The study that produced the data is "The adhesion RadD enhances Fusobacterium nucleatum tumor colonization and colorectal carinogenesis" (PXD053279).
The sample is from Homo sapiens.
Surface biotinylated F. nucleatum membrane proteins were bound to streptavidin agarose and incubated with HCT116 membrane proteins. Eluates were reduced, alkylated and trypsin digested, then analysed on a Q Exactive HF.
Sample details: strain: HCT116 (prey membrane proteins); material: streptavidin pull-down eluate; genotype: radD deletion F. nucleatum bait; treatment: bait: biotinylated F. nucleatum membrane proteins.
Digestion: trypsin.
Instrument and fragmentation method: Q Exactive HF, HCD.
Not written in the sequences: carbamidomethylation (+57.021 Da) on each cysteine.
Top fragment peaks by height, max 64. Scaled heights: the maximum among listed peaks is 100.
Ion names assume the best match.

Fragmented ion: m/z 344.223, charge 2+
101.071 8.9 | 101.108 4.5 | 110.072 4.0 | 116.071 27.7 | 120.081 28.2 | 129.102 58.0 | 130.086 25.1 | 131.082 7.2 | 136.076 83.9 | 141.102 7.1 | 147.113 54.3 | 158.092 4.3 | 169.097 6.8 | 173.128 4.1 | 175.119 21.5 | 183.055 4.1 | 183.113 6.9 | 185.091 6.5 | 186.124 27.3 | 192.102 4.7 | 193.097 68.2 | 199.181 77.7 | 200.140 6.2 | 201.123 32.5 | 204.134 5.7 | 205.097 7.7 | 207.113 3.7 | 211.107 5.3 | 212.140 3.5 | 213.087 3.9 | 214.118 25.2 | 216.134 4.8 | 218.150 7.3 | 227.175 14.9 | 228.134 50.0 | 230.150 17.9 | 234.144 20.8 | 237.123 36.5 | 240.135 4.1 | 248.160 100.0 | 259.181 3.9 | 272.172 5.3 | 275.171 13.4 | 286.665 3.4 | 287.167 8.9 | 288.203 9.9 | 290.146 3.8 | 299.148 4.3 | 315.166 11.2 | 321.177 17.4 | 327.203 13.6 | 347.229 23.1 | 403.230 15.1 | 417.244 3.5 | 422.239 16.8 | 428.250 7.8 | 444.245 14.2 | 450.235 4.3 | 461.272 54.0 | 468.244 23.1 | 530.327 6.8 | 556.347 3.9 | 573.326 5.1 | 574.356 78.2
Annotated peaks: 147.113 y1, 234.144 y2, 347.229 y3, 461.272 y5, 574.356 y6, 227.175 b2, 129.102 y1-H2O, 130.086 y1-NH3, 216.134 y2-H2O, 444.245 y5-NH3, 556.347 y6-H2O, 199.181 a2, 228.134 int IGG, 315.166 int GGIS, 101.108 immonium K
Best candidate: LIGGISK
Probability: 0.90
Modifications: none
Elemental formula: C31H58N8O9
Calculated monoisotopic mass: 686.4327 Da
Intensity explained: 40%
Backbone bonds with an ion: 5 of 6
Neutral mass: 686.431 Da
Residues whose order the peaks leave open: none